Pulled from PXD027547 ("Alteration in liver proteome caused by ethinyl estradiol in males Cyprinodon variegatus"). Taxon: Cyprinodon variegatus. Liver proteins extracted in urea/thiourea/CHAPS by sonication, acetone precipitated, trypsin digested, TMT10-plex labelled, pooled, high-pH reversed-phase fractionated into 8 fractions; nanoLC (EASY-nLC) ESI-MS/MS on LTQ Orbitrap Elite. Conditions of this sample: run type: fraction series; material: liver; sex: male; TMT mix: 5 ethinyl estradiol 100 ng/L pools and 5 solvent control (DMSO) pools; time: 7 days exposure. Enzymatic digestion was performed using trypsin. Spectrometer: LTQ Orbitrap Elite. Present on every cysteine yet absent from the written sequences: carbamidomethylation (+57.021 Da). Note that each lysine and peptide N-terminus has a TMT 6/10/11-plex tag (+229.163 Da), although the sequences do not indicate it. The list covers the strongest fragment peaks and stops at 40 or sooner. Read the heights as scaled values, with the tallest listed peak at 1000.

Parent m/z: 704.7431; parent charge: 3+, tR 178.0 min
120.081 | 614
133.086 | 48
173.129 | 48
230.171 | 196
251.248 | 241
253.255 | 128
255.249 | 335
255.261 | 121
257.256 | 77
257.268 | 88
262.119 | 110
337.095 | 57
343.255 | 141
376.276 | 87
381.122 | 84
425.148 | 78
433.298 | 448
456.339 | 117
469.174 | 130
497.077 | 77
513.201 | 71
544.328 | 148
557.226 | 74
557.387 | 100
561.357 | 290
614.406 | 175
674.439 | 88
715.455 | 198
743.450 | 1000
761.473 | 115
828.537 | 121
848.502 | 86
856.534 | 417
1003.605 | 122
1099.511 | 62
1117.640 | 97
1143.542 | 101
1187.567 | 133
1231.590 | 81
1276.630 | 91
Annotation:
376.276  y1 +K
433.298  y2 +G
561.357  y3 +Q
674.439  y4 +L
761.473  y5 +S
848.502  y6 +S
343.255  b1 +L
456.339  b2 +L
557.387  b3 +T
614.406  b4 +G
743.450  b5 +E
856.534  b6 +I
1003.605  b7 +F
1117.640  b8 +N
544.328  y3-NH3
715.455  a5
828.537  a6
262.119  internal FN
120.081  Imm-F
230.171  tag ion
Rank 1: LLTGEIFNFSSLQGK (secure)
Modifications: only the fixed ones
Molecular formula: C92[13C]8H160N20[15N]2O27
Matched intensity: 69%
Cleavages seen: 14 of 14
From protein: Glutathione peroxidase (A0A3Q2C6F1)
Protein positions: 9-23